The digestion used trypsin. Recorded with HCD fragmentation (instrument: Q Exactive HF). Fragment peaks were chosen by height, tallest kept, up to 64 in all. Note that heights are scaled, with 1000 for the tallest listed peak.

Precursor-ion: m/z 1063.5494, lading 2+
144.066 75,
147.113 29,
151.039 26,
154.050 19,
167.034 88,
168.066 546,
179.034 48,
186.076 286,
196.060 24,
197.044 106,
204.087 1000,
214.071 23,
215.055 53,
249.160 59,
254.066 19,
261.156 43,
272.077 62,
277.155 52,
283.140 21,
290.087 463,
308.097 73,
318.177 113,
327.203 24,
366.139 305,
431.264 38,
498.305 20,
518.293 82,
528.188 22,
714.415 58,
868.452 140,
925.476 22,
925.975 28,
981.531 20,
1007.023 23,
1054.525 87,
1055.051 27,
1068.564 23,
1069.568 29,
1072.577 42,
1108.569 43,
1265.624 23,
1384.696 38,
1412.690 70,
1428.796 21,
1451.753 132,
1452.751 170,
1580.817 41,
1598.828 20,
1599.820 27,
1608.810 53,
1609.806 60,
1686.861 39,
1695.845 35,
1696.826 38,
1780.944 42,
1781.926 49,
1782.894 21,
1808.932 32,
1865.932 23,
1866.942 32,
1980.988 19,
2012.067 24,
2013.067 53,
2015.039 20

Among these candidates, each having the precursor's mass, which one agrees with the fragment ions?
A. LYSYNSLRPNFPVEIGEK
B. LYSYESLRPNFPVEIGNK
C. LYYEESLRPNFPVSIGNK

Choice C, LYYEESLRPNFPVSIGNK.

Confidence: 99%
Fragment ions: 147.113 is y1, 249.160 is a2, 261.156 is y2, 277.155 is b2, 318.177 is y3, 431.264 is y4, 518.293 is y5, 714.415 is y7, 925.476 is y16^2, 925.975 is y16^2 13C, 1007.023 is y17^2, 1054.525 is b8, 1055.051 is precursor-NH3^2, 1072.577 is y10, 1265.624 is b10, 1384.696 is a11, 1412.690 is b11, 1428.796 is y13, 1580.817 is a13, 1608.810 is b13, 1609.806 is b13 13C, 1686.861 is y15, 1695.845 is b14, 1808.932 is b15, 1865.932 is b16, 1866.942 is b16 13C